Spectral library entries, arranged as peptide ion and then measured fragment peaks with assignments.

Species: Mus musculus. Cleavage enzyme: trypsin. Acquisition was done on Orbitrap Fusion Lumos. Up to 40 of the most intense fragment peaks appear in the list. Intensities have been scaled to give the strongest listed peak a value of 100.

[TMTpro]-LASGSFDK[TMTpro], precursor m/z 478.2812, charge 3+
110.071 ... 29
120.081 ... 100 Imm-F
136.075 ... 7
175.119 ... 8
207.112 ... 15 SF-CO internal
209.103 ... 8
230.170 ... 18
232.140 ... 43
235.107 ... 7 SF internal
305.214 ... 32 whole tag
347.167 ... 23
388.288 ... 9
390.303 ... 15 a1
418.298 ... 58 b1
424.287 ... 10
451.319 ... 84 y1
452.282 ... 63
462.194 ... 21
489.335 ... 49 b2
535.267 ... 6
537.372 ... 9
558.356 ... 17 b3-H2O
565.366 ... 70
566.346 ... 75 y2
571.315 ... 7
576.367 ... 24 b3
599.252 ... 44
606.305 ... 12
615.378 ... 8 b4-H2O
633.388 ... 38 b4
636.440 ... 8
664.434 ... 51
670.289 ... 37
692.425 ... 17 a5
702.409 ... 34 b5-H2O
713.414 ... 10 y3
720.420 ... 30 b5
763.502 ... 11
769.357 ... 22
868.425 ... 7
P(correct): 99%

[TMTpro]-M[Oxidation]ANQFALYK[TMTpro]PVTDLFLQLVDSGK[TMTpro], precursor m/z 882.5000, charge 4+
110.071 ... 6
120.080 ... 24 Imm-F
136.075 ... 12 Imm-Y
169.133 ... 7 PV-CO internal
197.128 ... 7 PV internal
230.169 ... 13
242.149 ... 9 LQ internal
305.214 ... 22 whole tag
323.224 ... 7
388.287 ... 18
413.202 ... 16 PVTD internal
418.298 ... 14
451.319 ... 43 y1
452.249 ... 7 b1
508.340 ... 27 y2
526.286 ... 9 PVTDL internal
564.402 ... 8
595.371 ... 32 y3
710.399 ... 41 y4
717.432 ... 8
765.386 ... 40 b4
809.467 ... 24 y5
855.461 ... 7
912.455 ... 25 b5
983.490 ... 26 b6
1032.578 ... 7 b7-CH4SO
1083.573 ... 10
1096.573 ... 9 b7
1599.946 ... 7
1606.902 ... 44
1627.942 ... 40 b9-CH4SO
1663.942 ... 7 a9
1691.939 ... 100 b9
1764.033 ... 88
2040.135 ... 9 b13-CH4SO
2104.133 ... 19 b13
2217.218 ... 13 b14
2364.284 ... 8 b15
2489.253 ... 26
2645.375 ... 20
P(correct): 99%

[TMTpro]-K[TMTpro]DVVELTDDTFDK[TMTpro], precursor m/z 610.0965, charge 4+
110.071 ... 8
120.080 ... 40 Imm-F
136.075 ... 6
217.081 ... 6 TD internal
221.128 ... 4
230.170 ... 12
239.094 ... 4
285.009 ... 4
299.061 ... 4
302.150 ... 5
305.214 ... 15 whole tag
323.224 ... 9
332.108 ... 4 TDD internal
355.069 ... 17
371.174 ... 5
388.288 ... 10
418.298 ... 5
434.256 ... 4
451.319 ... 52 y1
564.404 ... 4
566.346 ... 61 y2
713.414 ... 19 y3
852.542 ... 27 b2
895.557 ... 4
951.610 ... 32 b3
1022.683 ... 6 a4
1024.600 ... 14
1050.678 ... 45 b4
1137.686 ... 4
1151.726 ... 10 a5
1179.721 ... 100 b5
1264.810 ... 4 a6
1292.804 ... 30 b6
1351.755 ... 4
1375.841 ... 6 b7-H2O
1393.849 ... 13 b7
1468.783 ... 6
1508.878 ... 12 b8
1623.905 ... 24 b9
1706.941 ... 9 b10-H2O
P(correct): 99%

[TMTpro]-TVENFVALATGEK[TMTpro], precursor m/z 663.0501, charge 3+
110.071 ... 5
120.080 ... 43 Imm-F
136.075 ... 9
185.128 ... 4 AL internal
230.170 ... 7
305.214 ... 6 whole tag
323.225 ... 4
377.158 ... 4
388.288 ... 4
406.261 ... 7 b1
434.178 ... 4
451.319 ... 35 y1
476.278 ... 10
482.282 ... 5
505.330 ... 14 b2
548.372 ... 8
580.362 ... 12 y2
595.351 ... 7
623.346 ... 22
634.372 ... 25 b3
637.383 ... 30 y3
720.419 ... 6 y4-H2O
730.404 ... 3 b4-H2O
737.433 ... 5
738.431 ... 30 y4
742.422 ... 5
748.415 ... 100 b4
759.395 ... 5
791.457 ... 9
809.467 ... 13 y5
867.488 ... 17 a5
873.484 ... 4
877.469 ... 3 b5-H2O
895.483 ... 98 b5
949.530 ... 5
988.508 ... 6
994.551 ... 28 b6
1065.587 ... 25 b7
1086.574 ... 4
1250.639 ... 5
P(correct): 99%

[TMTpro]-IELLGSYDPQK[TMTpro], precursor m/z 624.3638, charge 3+
115.086 ... 4
136.075 ... 33 Imm-Y
185.092 ... 3
198.123 ... 4 PQ-CO internal
223.107 ... 8 SY-CO internal
226.118 ... 8 PQ internal
230.170 ... 8
251.102 ... 4 SY internal
279.097 ... 9 YD internal
290.113 ... 4
305.214 ... 13 whole tag
330.205 ... 10 y3-NH3(2+)
366.129 ... 3 SYD internal
388.287 ... 7
390.303 ... 9 a1
405.140 ... 3
418.298 ... 22 b1
423.150 ... 3 GSYD internal
451.319 ... 59 y1
508.340 ... 4
519.345 ... 6 a2
547.340 ... 58 b2
561.367 ... 8 y2-H2O
562.351 ... 24 y2-NH3
579.377 ... 32 y2
632.429 ... 12 a3
635.349 ... 3
642.413 ... 4 b3-H2O
659.420 ... 4
660.424 ... 85 b3
676.430 ... 100 y3
745.513 ... 5 a4
756.419 ... 3
773.507 ... 28 b4
791.456 ... 7 y4
830.529 ... 19 b5
889.566 ... 7 a6
899.550 ... 19 b6-H2O
917.560 ... 12 b6
1195.649 ... 9 b8
P(correct): 99%

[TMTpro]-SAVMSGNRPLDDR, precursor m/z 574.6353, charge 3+
110.071 ... 7
112.086 ... 5 Imm-R-NH3
148.861 ... 5
158.092 ... 6 y1-NH3
175.118 ... 63 y1
212.102 ... 5
230.170 ... 13
273.118 ... 8 y2-NH3
290.145 ... 100 y2
305.214 ... 12 whole tag
323.224 ... 5
326.170 ... 5 PLD internal
388.287 ... 5
392.246 ... 7 b1
451.319 ... 20
463.283 ... 23 b2
562.351 ... 28 b3
615.308 ... 26 y5
625.336 ... 6
650.414 ... 6
693.391 ... 7 b4
855.392 ... 5
871.407 ... 5
925.447 ... 6 y8-NH3
969.472 ... 9
990.572 ... 5
991.571 ... 6
992.574 ... 7
993.578 ... 12
1012.478 ... 10 y9-NH3
1100.512 ... 6
1143.518 ... 13 y10-NH3
1242.578 ... 6 y11-NH3
1276.628 ... 62
1389.649 ... 9
1392.657 ... 12
1432.751 ... 21 b11
1548.752 ... 16
1565.767 ... 71
1721.890 ... 17 prec
P(correct): 99%